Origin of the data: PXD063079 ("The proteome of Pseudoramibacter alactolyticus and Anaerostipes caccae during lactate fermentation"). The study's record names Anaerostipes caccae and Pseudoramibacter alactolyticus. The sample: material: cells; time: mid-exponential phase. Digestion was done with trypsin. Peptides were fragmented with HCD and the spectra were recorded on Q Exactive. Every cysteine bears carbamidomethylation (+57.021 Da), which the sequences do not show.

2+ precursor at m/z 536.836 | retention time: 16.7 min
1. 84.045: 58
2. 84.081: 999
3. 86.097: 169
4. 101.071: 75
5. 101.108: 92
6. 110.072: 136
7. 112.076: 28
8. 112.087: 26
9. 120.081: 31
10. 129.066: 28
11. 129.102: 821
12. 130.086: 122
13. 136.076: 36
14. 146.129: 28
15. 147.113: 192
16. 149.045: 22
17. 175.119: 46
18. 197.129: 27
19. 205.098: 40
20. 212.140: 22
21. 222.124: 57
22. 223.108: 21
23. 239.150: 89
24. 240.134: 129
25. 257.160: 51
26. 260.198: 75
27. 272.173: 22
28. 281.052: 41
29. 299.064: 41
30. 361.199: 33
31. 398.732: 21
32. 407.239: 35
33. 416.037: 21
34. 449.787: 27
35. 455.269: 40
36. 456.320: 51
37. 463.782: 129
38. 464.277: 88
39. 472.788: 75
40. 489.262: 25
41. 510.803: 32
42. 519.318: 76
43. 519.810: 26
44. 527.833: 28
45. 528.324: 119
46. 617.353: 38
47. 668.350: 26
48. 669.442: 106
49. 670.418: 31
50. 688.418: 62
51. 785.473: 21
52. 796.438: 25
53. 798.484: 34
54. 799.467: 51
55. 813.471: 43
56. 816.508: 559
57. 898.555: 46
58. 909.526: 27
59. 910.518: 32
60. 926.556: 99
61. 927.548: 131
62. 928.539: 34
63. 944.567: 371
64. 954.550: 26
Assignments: 84.05: Imm-Q-NH3; 84.08: Imm-K-NH3; 86.10: Imm-L/I; 101.07: Imm-Q; 101.11: a(1); 112.09: Imm-R-NH3; 120.08: Imm-F; 129.10: y(1)-H2O; 130.09: y(1)-NH3; 147.11: y(1); 197.13: int PV; 205.10: int FG; 222.12: b(4)-H2O^2+; 239.15: b(2)-H2O; 240.13: b(2)-NH3; 257.16: b(2); 260.20: y(2); 361.20: int FGR; 407.24: b(7)^2+; 455.27: b(8)-NH3^2+; 456.32: y(4); 463.78: b(8)^2+; 464.28: y(8)-NH3^2+; 472.79: y(8)^2+; 527.83: precursor-H2O^2+; 528.32: precursor-NH3^2+; 617.35: b(5); 669.44: y(6); 813.47: b(7); 816.51: y(7); 909.53: b(8)-NH3; 926.56: b(8); 927.55: y(8)-NH3; 944.57: y(8)
Call: KQFGRPVLK, probability 99%
Matched intensity: 82%
Cleavages seen: 6 of 8
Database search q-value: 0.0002
From protein: Acyl-CoA dehydrogenase, C-terminal domain protein (HMP0721_1528, E6MHP3)
Protein's organism: Pseudoramibacter alactolyticus
Precursor neutral mass: 1071.657 Da
Order not shown by the fragments: G4-R5, P6-V7